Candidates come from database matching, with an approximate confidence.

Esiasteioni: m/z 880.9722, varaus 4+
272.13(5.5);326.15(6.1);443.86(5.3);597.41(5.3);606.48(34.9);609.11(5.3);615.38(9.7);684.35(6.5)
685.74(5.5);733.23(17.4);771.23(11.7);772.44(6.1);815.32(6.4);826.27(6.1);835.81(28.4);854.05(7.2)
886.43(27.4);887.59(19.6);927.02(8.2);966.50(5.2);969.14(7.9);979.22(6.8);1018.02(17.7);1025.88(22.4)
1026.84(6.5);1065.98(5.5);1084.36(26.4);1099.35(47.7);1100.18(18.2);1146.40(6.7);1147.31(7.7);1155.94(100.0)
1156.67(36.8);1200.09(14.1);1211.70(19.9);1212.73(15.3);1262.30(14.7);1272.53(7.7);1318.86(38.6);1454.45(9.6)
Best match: AAQGGSGLTGGAGVMGIQRPGLLFLPDLPSSPFVPR, very likely, 90%
Formula: C158H254N44O45S; Theoretical neutral mass: 3519.8660 Da; Precursor error: -1.8 ppm; Intensity explained: 60%; Bond coverage: 9 of 35; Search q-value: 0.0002; Protein match: Aspartate beta-hydroxylase domain-containing protein 1 (Asphd1, Q2TA57); Protein positions: 138-173; Species: Mus musculus; Order taken from the database: A1-G16, I17-R19, P20-L22, P26-L28, P29-S31, P32-V34, P35-R36
Peak identities:
272.13(5.5) y2;326.15(6.1) none;443.86(5.3) y8 2+;597.41(5.3) none;606.48(34.9) y11 2+;609.11(5.3) none;615.38(9.7) y5;684.35(6.5) y6-H2O
685.74(5.5) none;733.23(17.4) none;771.23(11.7) y7-H2O;772.44(6.1) none;815.32(6.4) none;826.27(6.1) none;835.81(28.4) b19 2+;854.05(7.2) none
886.43(27.4) y8;887.59(19.6) y8 M+1;927.02(8.2) none;966.50(5.2) none;969.14(7.9) b22 2+;979.22(6.8) none;1018.02(17.7) none;1025.88(22.4) b23 2+
1026.84(6.5) none;1065.98(5.5) none;1084.36(26.4) b14 or y33 3+;1099.35(47.7) b24 2+;1100.18(18.2) none;1146.40(6.7) none;1147.31(7.7) none;1155.94(100.0) b25 2+
1156.67(36.8) none;1200.09(14.1) none;1211.70(19.9) y11;1212.73(15.3) y11 M+1;1262.30(14.7) none;1272.53(7.7) b16;1318.86(38.6) none;1454.45(9.6) none

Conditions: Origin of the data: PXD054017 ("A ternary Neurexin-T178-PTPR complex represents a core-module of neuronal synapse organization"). Species in the dataset: Mus musculus and Rattus norvegicus. Sample details: material: brain membrane fraction; treatment: affinity purification with anti-GBRG2; method: Orbitrap Elite, CID top10. Proteolytic enzyme: trypsin. The spectra were recorded with CID fragmentation. Fragment m/z values are accurate only to about 0.5.